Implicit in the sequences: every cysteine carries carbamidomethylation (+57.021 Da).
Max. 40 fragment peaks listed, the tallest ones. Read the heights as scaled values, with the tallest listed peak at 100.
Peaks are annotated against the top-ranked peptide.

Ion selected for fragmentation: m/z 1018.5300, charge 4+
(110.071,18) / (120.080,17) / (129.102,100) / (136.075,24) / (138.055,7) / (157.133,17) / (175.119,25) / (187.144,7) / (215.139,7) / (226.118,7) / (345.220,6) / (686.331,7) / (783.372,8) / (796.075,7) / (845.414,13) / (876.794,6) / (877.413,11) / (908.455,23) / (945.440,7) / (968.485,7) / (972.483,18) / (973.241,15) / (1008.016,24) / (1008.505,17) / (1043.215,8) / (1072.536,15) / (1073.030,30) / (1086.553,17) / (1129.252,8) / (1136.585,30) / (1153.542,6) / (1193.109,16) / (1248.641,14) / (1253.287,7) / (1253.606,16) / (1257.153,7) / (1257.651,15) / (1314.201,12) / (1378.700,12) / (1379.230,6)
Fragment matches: y1 +R at 175.119; y3 +VA at 345.220; y13^2 at 783.372; y15^2 +HI at 908.455; y16^2 +K at 972.483; y17^2 +A at 1008.016; y18^2 +E at 1072.536; y19^2 +K at 1136.585; y20^2 +L at 1193.109; y21^2 +Q at 1257.153; y31^3 at 1253.287; b6 at 686.331; y21-17^2 at 1248.641; a2 at 157.133; imm(H) at 110.071; imm(Y) at 136.075; y18^2 13C at 1073.030; y21^2 13C at 1257.651
Leading candidate: ALKDEEKMELQEIQLKEAKHIAEEADRKYEEVAR with an M+1 precursor [90%]
PTMs: none | Monoisotopic mass: 4069.0790 Da | Explained intensity: 49% | Cleavages seen: 12 of 33 | Order not shown by the fragments: A1-K3, D4-E6, K7-I13, H20-I21, A22-E31, V32-A33

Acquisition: Material from Homo sapiens was analysed. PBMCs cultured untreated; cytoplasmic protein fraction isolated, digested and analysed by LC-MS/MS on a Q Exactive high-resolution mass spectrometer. Recorded for this sample: material: peripheral blood mononuclear cells; treatment: untreated control; extract: cytoplasmic proteins; method: LC-MS/MS, Q Exactive. The digestion used trypsin. Fragmentation | HCD.